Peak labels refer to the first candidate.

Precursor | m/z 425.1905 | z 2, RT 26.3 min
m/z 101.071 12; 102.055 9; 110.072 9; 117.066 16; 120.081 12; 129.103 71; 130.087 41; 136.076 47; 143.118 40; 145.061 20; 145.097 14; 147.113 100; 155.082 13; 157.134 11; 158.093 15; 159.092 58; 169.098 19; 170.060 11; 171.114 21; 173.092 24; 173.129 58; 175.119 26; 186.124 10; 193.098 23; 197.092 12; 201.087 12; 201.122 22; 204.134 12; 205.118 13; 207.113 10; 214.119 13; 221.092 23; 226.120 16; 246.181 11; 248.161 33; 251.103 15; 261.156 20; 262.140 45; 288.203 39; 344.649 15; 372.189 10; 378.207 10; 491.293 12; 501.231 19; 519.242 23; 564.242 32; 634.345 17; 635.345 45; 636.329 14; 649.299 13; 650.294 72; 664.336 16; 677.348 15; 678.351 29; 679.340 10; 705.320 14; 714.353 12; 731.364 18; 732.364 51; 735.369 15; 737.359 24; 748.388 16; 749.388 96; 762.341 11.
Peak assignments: 102.055 = E immonium, 117.066 = a2, 129.103 = y1-H2O, 130.087 = y1-NH3, 145.061 = b2, 147.113 = y1, 159.092 = W immonium, 261.156 = y2, 344.649 = y5-NH3++, 372.189 = y3-H2O, 501.231 = y4-H2O, 519.242 = y4, 705.320 = y5, 762.341 = y6
First choice: SGWEENK
Match confidence: 98%
PTMs: none
Theoretical neutral mass: 848.3664 Da
Share of listed intensity explained: 27%
Neutral mass: 848.366 Da

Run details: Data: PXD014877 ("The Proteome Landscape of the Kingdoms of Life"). Experimental condition: organism: Gallus gallus; fraction: high-pH fraction 7. Protease used: trypsin. The measurements used Q Exactive as the mass spectrometer and HCD for fragmentation.